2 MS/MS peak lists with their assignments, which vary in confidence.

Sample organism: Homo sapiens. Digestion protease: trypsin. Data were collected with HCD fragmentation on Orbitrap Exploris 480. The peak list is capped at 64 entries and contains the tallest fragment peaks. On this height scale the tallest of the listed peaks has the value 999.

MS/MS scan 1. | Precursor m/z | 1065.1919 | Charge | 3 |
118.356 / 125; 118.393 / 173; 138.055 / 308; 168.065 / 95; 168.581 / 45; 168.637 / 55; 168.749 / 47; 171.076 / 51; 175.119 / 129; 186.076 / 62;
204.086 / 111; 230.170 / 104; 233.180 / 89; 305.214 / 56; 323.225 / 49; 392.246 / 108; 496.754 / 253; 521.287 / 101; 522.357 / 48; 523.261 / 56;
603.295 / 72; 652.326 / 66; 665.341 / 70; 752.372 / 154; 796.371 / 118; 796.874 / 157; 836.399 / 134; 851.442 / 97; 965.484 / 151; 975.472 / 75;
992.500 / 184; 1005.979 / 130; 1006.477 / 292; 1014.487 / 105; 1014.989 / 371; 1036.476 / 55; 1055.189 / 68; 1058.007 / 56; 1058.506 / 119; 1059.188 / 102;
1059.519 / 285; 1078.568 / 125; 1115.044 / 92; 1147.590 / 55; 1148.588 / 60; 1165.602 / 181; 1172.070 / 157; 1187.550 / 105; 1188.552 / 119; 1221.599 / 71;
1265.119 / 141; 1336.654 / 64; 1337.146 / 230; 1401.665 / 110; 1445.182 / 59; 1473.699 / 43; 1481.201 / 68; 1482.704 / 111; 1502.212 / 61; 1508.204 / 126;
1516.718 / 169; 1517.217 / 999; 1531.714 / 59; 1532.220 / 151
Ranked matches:
- (+304.21)-SEGSSVNLSPPLEQC(+57.02)VPDRGQQYQGR at M+1 | 0.90
Formula: C127[13C]7H215N39[15N]2O47S | Bond coverage: 14 of 25 | From protein: Prothrombin (F2, P00734) | Protein's organism: Homo sapiens
Interpreted peaks: {"y1+": 175.119, "y4+": 523.261, "y7+": 836.399, "y8+": 992.500, "y8++": 496.754, "y11++": 652.326, "y13++": 796.371, "y17++": 1014.487, "y18++": 1058.007, "y24++": 1336.654, "b1+": 392.246, "b2+": 521.287, "b4+": 665.341, "b5+": 752.372, "b6+": 851.442, "b7+": 965.484, "b8+": 1078.568, "b9+": 1165.602, "y8-NH3+": 975.472, "y10-NH3+": 1187.550, "y17-NH3++": 1005.979, "b9-H2O+": 1147.590, "precursor-NH3+++": 1059.188, "tag ion": 305.214, "y13++ iso1": 796.874, "y17-NH3++ iso1": 1006.477, "y17++ iso1": 1014.989, "y18++ iso1": 1058.506, "precursor-NH3+++ iso1": 1059.519, "b9-H2O+ iso1": 1148.588, "y10-NH3+ iso1": 1188.552, "y24++ iso1": 1337.146}

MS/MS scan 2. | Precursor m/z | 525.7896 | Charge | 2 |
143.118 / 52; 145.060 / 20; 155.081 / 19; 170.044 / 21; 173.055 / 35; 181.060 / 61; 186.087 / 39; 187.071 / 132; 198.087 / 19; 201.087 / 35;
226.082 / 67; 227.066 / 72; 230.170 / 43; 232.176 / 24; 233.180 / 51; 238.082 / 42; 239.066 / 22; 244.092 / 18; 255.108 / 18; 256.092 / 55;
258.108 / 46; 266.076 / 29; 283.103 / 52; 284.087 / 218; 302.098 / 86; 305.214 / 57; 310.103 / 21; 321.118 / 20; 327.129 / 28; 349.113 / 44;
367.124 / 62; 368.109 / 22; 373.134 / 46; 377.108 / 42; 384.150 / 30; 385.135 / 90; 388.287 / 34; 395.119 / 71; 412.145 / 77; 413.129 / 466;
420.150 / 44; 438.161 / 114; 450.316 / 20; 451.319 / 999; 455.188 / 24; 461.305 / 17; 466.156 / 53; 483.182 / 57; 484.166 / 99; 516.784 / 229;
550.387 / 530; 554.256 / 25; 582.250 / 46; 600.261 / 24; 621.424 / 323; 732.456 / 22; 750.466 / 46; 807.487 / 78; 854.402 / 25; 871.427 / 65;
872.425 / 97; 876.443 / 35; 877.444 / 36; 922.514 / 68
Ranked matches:
- ENEGAVK(+304.21) | 0.45
- EENGAVK(+304.21) | 0.30
The peaks leave doubt about the order of one residue pair.
Interpreted peaks for the leading candidate: {"y1+": 451.319, "y2+": 550.387, "y3+": 621.424, "y5+": 807.487, "b2+": 244.092, "b3+": 373.134, "b6+": 600.261, "b2-H2O+": 226.082, "b2-NH3+": 227.066, "b4-H2O+": 412.145, "b4-NH3+": 413.129, "b5-H2O+": 483.182, "b5-NH3+": 484.166, "b6-H2O+": 582.250, "precursor-H2O++": 516.784, "int EG": 187.071, "int EGA": 258.108, "tag ion": 305.214}